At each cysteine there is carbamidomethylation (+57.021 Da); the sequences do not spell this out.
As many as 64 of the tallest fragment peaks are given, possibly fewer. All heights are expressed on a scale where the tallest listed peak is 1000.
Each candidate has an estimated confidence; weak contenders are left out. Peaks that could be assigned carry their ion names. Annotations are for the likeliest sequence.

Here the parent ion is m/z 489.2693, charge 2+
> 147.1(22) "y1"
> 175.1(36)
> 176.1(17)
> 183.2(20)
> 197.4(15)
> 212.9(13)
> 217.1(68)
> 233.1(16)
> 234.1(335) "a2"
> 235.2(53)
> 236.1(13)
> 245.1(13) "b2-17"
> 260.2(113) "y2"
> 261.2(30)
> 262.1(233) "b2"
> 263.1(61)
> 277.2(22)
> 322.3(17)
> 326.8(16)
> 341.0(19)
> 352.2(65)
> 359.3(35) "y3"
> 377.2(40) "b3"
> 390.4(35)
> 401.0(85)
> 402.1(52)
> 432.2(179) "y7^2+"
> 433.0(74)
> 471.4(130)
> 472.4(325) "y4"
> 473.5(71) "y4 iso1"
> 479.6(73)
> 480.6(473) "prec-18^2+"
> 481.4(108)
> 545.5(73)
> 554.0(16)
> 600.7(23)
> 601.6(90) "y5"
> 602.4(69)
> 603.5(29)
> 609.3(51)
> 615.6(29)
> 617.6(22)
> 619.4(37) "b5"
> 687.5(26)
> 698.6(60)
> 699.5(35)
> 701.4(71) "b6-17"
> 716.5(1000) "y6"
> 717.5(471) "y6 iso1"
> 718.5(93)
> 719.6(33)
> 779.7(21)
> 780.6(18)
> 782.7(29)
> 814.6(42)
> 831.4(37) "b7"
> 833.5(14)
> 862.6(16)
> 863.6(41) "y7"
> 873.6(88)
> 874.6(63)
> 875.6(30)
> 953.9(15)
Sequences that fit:
1. NFDELVLK 99%
Modifications: none
Molecular formula: C45H72N10O14
Precursor error: +1.1 ppm
Share of listed intensity explained: 65%
Bond coverage: 7 of 7
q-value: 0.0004
Measured neutral mass: 976.524 Da

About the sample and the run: Sample from Populus tremula x Populus alba. Sample details: strain: INRA 717-1B4; material: leaf; extract: chitin bead affinity pull-down, SDS-PAGE gel slice in-gel tryptic digest. The enzyme used for digestion was trypsin. Recorded on LTQ Orbitrap Velos. The fragment scans are low resolution (about ±0.5 m/z).